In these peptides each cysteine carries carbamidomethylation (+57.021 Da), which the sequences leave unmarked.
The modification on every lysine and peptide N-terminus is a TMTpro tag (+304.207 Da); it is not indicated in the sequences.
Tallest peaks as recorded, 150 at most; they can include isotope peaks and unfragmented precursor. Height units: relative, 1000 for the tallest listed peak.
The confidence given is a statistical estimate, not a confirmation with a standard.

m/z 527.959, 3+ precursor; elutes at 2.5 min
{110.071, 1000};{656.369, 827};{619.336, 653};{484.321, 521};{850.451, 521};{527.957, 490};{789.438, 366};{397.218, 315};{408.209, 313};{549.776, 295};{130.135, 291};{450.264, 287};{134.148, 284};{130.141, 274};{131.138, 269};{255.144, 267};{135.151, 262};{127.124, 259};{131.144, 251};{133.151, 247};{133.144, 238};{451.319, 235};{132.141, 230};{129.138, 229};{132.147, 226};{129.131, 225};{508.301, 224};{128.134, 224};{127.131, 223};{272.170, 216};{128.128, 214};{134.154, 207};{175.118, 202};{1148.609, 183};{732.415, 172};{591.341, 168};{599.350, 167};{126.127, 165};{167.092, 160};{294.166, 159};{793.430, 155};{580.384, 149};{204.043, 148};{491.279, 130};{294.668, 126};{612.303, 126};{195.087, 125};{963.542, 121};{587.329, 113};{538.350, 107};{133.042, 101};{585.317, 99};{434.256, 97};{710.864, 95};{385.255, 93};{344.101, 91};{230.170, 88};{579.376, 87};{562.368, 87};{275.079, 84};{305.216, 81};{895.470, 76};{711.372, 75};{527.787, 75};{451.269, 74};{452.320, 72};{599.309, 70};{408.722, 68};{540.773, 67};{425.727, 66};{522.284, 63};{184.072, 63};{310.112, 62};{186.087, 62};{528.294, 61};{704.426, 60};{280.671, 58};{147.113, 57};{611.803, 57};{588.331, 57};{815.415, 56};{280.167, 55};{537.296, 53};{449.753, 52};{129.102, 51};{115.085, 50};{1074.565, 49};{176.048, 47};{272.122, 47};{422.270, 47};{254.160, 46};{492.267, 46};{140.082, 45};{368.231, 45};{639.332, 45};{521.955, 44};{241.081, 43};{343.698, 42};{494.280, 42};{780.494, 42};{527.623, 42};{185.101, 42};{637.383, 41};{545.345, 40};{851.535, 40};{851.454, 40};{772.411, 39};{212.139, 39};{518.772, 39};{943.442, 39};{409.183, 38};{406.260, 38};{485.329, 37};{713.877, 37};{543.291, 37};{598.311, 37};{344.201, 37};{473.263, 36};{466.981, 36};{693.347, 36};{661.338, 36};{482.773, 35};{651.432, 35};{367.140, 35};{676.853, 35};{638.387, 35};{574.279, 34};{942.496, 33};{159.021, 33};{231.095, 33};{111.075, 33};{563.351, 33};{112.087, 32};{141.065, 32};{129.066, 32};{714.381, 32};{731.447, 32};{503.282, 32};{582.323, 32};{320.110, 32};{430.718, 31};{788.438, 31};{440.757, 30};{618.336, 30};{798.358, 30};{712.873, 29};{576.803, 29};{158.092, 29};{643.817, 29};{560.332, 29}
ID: EGQLGHGDVLPR
Est. probability: 0.99
Other contenders: n/a
Mods: only the fixed ones | Chemical formula: C62[13C]7H113N19[15N]2O21 | Calculated monoisotopic mass: 1580.8595 Da | Bond coverage: 11 of 11 | Protein: Alsin (ALS2, Q96Q42) | Residues: 536-547 | Measured neutral mass: 1580.855 Da | Residues whose order the peaks leave open: none
Peak annotations:
175.118	y1
272.170	y2
385.255	y3
484.321	y4
599.350	y5
656.369	y6
793.430	y7
397.218	y7^2
850.451	y8
425.727	y8^2
963.542	y9
1148.609	y11
434.256	b1
491.279	b2
619.336	b3
732.415	b4
789.438	b5
492.267	b7^2
549.776	b8^2
599.309	b9^2
158.092	y1-NH3
254.160	y2-H2O
255.144	y2-NH3
368.231	y3-NH3
582.323	y5-NH3
1074.565	y10-NH3
537.296	y10-H2O^2
473.263	b2-H2O
772.411	b5-NH3
540.773	b8-H2O^2
406.260	a1
591.341	a3
704.426	a4
521.955	p-H2O^3
522.284	p-NH3^3
527.957	p^3
167.092	int GH-CO
186.087	int GQ
195.087	int GH
272.122	int GDV
310.112	int HGD
409.183	int HGDV
110.071	immonium H
112.087	immonium R-NH3
126.127	tag reporter
127.124	tag reporter
127.131	tag reporter
128.128	tag reporter
128.134	tag reporter
129.131	tag reporter
129.138	tag reporter
130.135	tag reporter
130.141	tag reporter
131.138	tag reporter
131.144	tag reporter
132.141	tag reporter
132.147	tag reporter
133.144	tag reporter
133.151	tag reporter
134.148	tag reporter
134.154	tag reporter
135.151	tag reporter
111.075	immonium H 13C
485.329	y4 13C
528.294	p^3 13C
851.454	y8 13C

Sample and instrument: The sample is from Homo sapiens. Sample details: run type: fraction series; material: spinal cord tissue; extract: high-pH reversed-phase peptide fraction; fraction: 55. The proteins had been digested by trypsin. The fragmentation method was HCD, and the measurements were made on Orbitrap Astral.